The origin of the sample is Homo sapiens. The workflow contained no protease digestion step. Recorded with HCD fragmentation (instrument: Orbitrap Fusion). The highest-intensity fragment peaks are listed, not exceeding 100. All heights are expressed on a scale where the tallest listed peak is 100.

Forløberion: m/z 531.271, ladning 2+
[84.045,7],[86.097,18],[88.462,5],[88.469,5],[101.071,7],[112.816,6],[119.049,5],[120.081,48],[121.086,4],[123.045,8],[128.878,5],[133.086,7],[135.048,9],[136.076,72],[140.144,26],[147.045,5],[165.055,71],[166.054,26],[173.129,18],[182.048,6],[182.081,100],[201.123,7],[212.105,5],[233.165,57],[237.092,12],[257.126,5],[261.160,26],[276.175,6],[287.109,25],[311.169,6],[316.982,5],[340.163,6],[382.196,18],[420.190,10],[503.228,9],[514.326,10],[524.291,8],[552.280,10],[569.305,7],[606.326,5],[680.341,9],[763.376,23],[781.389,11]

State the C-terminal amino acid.
Tyrosine, symbol Y.

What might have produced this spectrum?
FLYGAQTVY, 98%

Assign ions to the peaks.
y1 182.081 | y3 382.196 | b2 261.160 | b5 552.280 | b6 680.341 | b7 781.389 | b7-H2O 763.376 | a2 233.165 | internal-TV-CO 173.129 | internal-TV 201.123 | internal-GAQ 257.126 | internal-YGAQ 420.190 | imm(Q-NH3) 84.045 | imm(L/I) 86.097 | imm(Q) 101.071 | imm(F) 120.081 | imm(Y) 136.076 | imm(F) iso1 121.086